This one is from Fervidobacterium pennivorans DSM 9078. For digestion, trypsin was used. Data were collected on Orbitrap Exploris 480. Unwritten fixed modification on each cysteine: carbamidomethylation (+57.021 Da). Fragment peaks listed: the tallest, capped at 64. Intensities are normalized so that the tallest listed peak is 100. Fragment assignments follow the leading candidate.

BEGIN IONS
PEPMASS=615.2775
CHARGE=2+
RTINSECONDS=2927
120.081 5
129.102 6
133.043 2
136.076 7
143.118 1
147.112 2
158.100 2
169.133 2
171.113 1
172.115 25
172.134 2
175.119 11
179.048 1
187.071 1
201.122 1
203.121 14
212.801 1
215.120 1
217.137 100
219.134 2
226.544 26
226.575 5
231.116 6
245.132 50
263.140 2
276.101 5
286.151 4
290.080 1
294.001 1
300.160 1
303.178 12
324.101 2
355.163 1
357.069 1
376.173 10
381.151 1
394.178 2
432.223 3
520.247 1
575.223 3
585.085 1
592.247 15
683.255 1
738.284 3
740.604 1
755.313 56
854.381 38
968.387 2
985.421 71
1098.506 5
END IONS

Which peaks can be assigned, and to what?
175.119 (y1 +R), 303.178 (y2 +Q), 432.223 (y3 +E), 592.247 (y4 +C), 755.313 (y5 +Y), 854.381 (y6 +V), 985.421 (y7 +M), 1098.506 (y8 +I), 245.132 (b2 +MI), 376.173 (b3 +M), 286.151 (y2-NH3), 575.223 (y4-NH3), 738.284 (y5-NH3), 968.387 (y7-NH3), 217.137 (a2), 203.121 (int MV-CO), 231.116 (int MV), 263.140 (int VY), 290.080 (int CE), 324.101 (int YC), 394.178 (int MVY), 133.043 (imm C(cam)), 136.076 (imm Y)

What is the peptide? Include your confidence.
  MIMVYCEQR (0.99)

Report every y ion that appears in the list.
y1, y2, y3, y4, y5, y6, y7 and y8.

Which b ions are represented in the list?
b2 and b3.

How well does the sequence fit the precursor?
Since the calculated m/z is 615.2774, the error works out to +0.1 ppm.

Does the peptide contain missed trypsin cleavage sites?
No site was missed.